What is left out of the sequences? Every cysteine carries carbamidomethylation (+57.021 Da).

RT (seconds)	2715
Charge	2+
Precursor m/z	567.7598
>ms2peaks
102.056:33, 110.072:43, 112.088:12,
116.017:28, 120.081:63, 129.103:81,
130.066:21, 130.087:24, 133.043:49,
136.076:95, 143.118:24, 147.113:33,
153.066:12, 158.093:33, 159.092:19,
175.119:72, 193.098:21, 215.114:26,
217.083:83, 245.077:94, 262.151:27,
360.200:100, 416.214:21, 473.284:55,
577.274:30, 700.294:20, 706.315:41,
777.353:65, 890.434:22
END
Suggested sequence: DEIAEWESR
Estimated confidence: secure, 99%
Modifications: none; Share of listed intensity explained: 43%; Backbone bonds with an ion: 6 of 8; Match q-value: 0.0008; Neutral mass: 1133.505 Da; Stretches of unproven order: D1-E2, W6-E7
Peak identities:
imm E 102.056
imm R-NH3 112.088
y1-NH3 158.093
imm W 159.092
y1 175.119
a2 217.083
b2 245.077
y2 262.151
y4 577.274
y5 706.315
y6 777.353
y7 890.434

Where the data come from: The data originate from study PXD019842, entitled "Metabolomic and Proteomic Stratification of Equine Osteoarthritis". The sample material stems from Equus caballus. Sample details: material: synovial fluid; extract: ProteoMiner depleted. Digest: trypsin. Mass spectrometer: Q Exactive.